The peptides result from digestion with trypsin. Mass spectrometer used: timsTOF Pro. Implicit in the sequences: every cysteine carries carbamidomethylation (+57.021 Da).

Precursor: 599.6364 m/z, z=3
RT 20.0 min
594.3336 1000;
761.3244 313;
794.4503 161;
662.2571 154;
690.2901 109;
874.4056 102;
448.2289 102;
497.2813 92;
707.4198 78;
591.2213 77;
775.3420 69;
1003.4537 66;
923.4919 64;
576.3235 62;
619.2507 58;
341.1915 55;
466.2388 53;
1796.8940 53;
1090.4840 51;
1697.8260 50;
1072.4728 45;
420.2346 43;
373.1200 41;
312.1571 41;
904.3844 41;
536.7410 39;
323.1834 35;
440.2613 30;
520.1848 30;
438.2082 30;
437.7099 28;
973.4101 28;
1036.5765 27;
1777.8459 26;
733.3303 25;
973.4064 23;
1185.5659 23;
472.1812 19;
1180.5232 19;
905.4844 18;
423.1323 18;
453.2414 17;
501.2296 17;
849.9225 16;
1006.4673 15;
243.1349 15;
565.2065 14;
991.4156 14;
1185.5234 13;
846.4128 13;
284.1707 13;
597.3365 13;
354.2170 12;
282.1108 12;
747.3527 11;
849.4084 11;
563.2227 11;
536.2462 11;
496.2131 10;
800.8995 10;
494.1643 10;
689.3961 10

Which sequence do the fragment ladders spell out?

The precursor ion at m/z 599.6364 carries charge 3+, so its neutral mass is 1795.887 Da.

Series: y; read from: C-terminus; start: water plus a proton (19.018):
y2 284.1707: +265.1529 = a mass that would fit H + K
y3 341.1915: +57.0208 = G
y4 440.2613: +99.0698 = V
y5 497.2813: +57.0200 = G
y6 594.3336: +97.0523 = P
y7 707.4198: +113.0862 = L/I
y8 794.4503: +87.0305 = S
y9 923.4919: +129.0416 = E
y10 1036.5765: +113.0846 = L/I
y 1697.8260: +661.2495 = residues not identified by this step
What remains between the final y ion and the whole peptide (MH+)? 99.07 = V

b ions: N-terminus first, starting mass one proton (1.007):
b 472.1812: +471.1739 = residues not identified by this step
b 619.2507: +147.0695 = F
b 690.2901: +71.0394 = A
b 761.3244: +71.0343 = A
b 874.4056: +113.0812 = L/I
b 1003.4537: +129.0481 = E
b 1090.4840: +87.0303 = S

Between the cleavages of b 472.1812 and y 1697.8260, by the precursor mass: 372.11 = residues not identified by this step

Putting the steps together: V<372.11>FAALESLPGVG<265.1529>. This is not a full sequence. Any L could be I.

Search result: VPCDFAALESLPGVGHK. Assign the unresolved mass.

372.11: PC[+57.0215]D, 372.110 by calculation
265.1529: HK, 265.154 by calculation
Its calculated mass is 1795.893 Da, and the precursor gives 1795.887.

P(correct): 99%
Annotated peaks: internal-LE = 243.1349, y(2) = 284.1707, y(3)-H2O = 323.1834, y(3) = 341.1915, y(7)^2+ = 354.2170, internal-CDF = 423.1323, y(4) = 440.2613, internal-PGVGH = 448.2289, y(9)-H2O^2+ = 453.2414, b(4) = 472.1812, y(5) = 497.2813, internal-PCDF = 520.1848, internal-PCDFA = 591.2213, y(6) = 594.3336, b(5) = 619.2507, internal-PCDFAA = 662.2571, b(6) = 690.2901, y(7) = 707.4198, a(7) = 733.3303, b(7) = 761.3244, y(8) = 794.4503, y(15)^2+ = 800.8995, a(8) = 846.4128, y(16)^2+ = 849.4084, b(8) = 874.4056, y(9)-H2O = 905.4844, y(9) = 923.4919, b(9) = 1003.4537, y(10) = 1036.5765, b(10)-H2O = 1072.4728, b(10) = 1090.4840, b(11)-H2O = 1185.5659, y(16) = 1697.8260, prec = 1796.8940